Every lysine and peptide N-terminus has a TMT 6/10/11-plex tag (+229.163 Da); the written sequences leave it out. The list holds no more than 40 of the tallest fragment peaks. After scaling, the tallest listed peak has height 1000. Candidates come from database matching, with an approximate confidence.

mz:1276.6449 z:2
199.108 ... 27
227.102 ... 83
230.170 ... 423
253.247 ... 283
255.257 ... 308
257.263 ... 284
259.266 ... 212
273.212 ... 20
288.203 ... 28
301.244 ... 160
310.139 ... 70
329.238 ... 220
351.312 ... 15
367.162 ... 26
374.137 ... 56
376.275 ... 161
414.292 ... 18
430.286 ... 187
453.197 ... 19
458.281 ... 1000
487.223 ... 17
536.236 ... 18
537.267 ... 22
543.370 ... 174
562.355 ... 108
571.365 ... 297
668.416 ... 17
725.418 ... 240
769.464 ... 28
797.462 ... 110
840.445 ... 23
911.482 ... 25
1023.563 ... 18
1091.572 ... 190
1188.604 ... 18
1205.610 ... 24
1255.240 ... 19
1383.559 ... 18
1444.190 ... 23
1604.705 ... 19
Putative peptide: VEIPEPEM(+15.99)INPM(+15.99)ADYWK
P(correct): 99%
Other contenders: nothing close
PTMs: oxidation on M8 and oxidation on M12
Elemental formula: C110[13C]8H180N22[15N]2O34S2
Theoretical neutral mass: 2551.2744 Da
Error: +0.3 ppm
Share of listed intensity explained: 72%
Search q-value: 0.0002
Source protein: Oil body-associated protein 2A (KIW84_015179, A0A9D5BQ22)
Residues: 208-224
Species: Pisum sativum
Observed mass: 2551.275 Da
Annotation: y1 = 376.275, y2 = 562.355, y3 = 725.418, y4 = 840.445, y5 = 911.482, b1 = 329.238, b2 = 458.281, b3 = 571.365, b4 = 668.416, b5 = 797.462, b7 = 1023.563, y7-CH4SO = 1091.572, y8-CH4SO = 1205.610, a1 = 301.244, a2 = 430.286, a3 = 543.370, a5 = 769.464, PE-CO internal = 199.108, PE internal = 227.102, PEM(+15.99) internal = 374.137, PEPE internal = 453.197, PEM(+15.99)I internal = 487.223, cleaved tag = 230.170

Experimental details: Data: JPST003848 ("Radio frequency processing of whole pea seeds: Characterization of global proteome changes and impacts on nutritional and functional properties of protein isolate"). In terms of species, the sample is from Lathyrus oleraceus subsp. oleraceus. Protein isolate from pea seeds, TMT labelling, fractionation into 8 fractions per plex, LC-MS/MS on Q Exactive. The sample: material: seed protein isolate. Cleaved with trypsin. These spectra were measured on Q Exactive.